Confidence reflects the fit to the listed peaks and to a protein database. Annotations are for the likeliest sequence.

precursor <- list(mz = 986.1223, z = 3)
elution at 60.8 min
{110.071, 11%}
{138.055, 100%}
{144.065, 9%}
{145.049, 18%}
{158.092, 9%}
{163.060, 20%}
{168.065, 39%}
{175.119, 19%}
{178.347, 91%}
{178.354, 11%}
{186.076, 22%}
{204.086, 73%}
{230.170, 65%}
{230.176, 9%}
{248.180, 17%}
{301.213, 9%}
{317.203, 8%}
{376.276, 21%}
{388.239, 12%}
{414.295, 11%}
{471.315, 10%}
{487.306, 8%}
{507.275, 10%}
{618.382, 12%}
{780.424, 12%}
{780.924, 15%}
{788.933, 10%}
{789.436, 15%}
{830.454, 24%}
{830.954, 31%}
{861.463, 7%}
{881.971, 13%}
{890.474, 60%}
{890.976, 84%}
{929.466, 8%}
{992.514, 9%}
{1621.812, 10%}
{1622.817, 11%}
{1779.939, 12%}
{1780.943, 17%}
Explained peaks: {"138.06": "HexNAc fragment oxonium", "144.07": "HexNAc fragment oxonium", "158.09": "y1-NH3", "168.07": "HexNAc-2H2O oxonium", "175.12": "y1", "186.08": "HexNAc-H2O oxonium", "204.09": "HexNAc oxonium", "230.17": "tag ion", "301.21": "b1", "414.30": "b2", "471.32": "b3", "618.38": "b4", "788.93": "Y0++", "789.44": "Y0++ isotope", "830.45": "y8", "861.46": "b6", "890.47": "Y1++", "890.98": "Y1++ isotope", "1779.94": "Y1", "1780.94": "Y1 isotope"}
Rank 1: [TMT6plex]-ALGFEN[Glycan:HexNAc2Hex6]ATQALGR at M+1
Match confidence: 0.90
PTMs: a TMT 6/10/11-plex tag on the N-terminus and an N-glycan of composition HexNAc2Hex6 on N6; Matched intensity: 64%; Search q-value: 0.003; Neutral mass: 2955.345 Da (M+1 peak); Order not fixed by the main ion series: A7-G12

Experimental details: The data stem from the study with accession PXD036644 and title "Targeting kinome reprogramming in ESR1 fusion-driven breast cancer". The study's record names Homo sapiens and Mus musculus. Sample conditions: material: patient-derived xenograft tumor; clinical group: ER-positive breast cancer; fraction: 04. The peptides come from proteins digested with trypsin. The peptide ions were fragmented by HCD; the mass spectrometer was LTQ Orbitrap.